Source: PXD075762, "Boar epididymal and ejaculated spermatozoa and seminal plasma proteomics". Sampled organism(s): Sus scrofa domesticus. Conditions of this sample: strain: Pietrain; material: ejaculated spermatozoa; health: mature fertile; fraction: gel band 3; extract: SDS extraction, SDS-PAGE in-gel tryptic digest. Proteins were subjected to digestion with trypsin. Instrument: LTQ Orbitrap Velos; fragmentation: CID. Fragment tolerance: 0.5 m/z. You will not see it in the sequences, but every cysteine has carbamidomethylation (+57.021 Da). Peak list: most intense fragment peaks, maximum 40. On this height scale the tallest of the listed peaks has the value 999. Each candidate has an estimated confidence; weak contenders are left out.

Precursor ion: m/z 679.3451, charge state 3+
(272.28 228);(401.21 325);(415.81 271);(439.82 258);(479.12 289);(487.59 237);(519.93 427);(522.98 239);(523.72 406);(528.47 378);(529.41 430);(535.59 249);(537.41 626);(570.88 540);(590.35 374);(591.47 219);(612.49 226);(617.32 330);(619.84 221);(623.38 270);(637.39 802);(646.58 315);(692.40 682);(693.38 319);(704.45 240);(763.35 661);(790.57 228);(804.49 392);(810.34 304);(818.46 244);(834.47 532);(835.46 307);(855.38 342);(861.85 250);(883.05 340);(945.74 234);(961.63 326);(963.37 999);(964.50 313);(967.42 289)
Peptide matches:
1. QGKGSLFQQVEAAYQEPR, 99%
Modifications: none
Molecular formula: C89H138N26O29
Error: +0.6 ppm
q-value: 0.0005
Order not shown by the fragments: Q1-K3, G4-Q9, P17-R18
Matched peaks: 272.28 is y(2) | 401.21 is y(3) | 479.12 is b(9)-H2O++ or b(9)-NH3++ | 487.59 is b(9)++ | 522.98 is y(9)-H2O++ | 529.41 is y(4) | 537.41 is b(10)++ | 637.39 is b(12)++ | 692.40 is y(5) | 693.38 is y(5) 13C | 763.35 is y(6) | 818.46 is b(15)++ or a(8) | 834.47 is y(7) | 835.46 is y(7) 13C | 861.85 is y(15)++ | 883.05 is b(16)++ | 963.37 is y(8) | 964.50 is y(8) 13C